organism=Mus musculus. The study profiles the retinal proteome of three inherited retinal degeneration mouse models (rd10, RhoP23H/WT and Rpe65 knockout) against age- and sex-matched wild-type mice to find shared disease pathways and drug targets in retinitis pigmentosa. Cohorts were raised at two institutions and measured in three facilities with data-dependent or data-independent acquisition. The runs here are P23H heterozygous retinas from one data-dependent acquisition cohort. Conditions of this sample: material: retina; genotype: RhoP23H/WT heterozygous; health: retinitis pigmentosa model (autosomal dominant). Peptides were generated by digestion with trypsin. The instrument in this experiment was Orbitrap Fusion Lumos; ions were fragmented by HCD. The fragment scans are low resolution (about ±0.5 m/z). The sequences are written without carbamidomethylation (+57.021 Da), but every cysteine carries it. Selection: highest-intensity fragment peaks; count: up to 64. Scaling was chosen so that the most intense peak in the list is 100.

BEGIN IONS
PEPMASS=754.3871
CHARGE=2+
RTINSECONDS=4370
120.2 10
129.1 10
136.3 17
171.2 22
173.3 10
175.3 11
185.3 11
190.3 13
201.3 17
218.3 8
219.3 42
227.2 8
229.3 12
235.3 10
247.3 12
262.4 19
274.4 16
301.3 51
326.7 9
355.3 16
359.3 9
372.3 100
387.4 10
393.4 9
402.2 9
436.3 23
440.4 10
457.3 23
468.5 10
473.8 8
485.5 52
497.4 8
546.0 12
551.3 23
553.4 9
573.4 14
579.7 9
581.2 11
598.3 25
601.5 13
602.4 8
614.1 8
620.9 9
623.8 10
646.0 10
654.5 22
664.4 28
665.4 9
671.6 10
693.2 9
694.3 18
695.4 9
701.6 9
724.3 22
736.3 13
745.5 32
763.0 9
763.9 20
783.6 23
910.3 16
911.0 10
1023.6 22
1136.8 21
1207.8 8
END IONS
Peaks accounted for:
- 262.4: y(2) +DK
- 436.3: y(4) +SS
- 551.3: y(5) +D
- 664.4: y(6) +I
- 1023.6: y(9) +IFV
- 1136.8: y(10) +I
- 1207.8: y(11) +A
- 173.3: b(2) +DG
- 301.3: b(3) +Q
- 372.3: b(4) +A
- 485.5: b(5) +I
- 598.3: b(6) +I
- 355.3: b(4)-NH3
- 457.3: a(5)
- 120.2: F immonium
- 665.4: y(6) 13C
Sequence: DGQAIIFVIDSSDK
Confidence: secure
Alternatives: n/a
Elemental formula: C66H106N16O24 | Precursor error: +2.0 ppm | Backbone bonds with an ion: 9 of 13 | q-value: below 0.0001 | Protein: ADP-ribosylation factor-like protein 6 (Arl6, O88848) | Order not fixed by the main ion series: D1-G2, F7-V8, D13-K14